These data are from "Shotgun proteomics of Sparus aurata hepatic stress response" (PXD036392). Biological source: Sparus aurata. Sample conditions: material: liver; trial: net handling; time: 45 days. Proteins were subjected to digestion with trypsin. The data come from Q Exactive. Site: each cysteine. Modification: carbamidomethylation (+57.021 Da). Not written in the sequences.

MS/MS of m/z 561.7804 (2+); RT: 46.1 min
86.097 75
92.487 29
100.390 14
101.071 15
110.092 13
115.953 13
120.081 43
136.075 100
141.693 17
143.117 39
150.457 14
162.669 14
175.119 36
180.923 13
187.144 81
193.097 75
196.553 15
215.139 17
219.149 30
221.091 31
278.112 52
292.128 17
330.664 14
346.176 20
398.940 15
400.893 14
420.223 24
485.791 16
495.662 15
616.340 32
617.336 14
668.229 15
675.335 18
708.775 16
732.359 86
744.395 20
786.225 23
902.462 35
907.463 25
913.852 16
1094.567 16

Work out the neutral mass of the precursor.
Evaluating 2 × (m/z − 1.00728) gives 1121.546 Da.

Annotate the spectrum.
  175.119 y_1 +R
  675.335 y_6
  732.359 y_7 +G
  902.462 y_9 +GL
  221.091 b_2 +GY
  278.112 b_3 +G
  193.097 a_2
  86.097 imm L/I
  136.075 imm Y

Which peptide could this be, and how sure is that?
GYGLGISNGER
Est. probability: 0.99
Lower-ranked matches: none in contention

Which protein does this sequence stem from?
Cytochrome P450, family 2, subfamily Y, polypeptide 3 (LOC115575969, A0A671WV97), residues 110 to 120; number of other genes with the same peptide: 1.

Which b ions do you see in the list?
b2 and b3.

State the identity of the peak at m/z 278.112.
The m/z 278.112 peak is b_3, meaning the first 3 residues (GYG), charge 1+.

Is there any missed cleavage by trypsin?
No.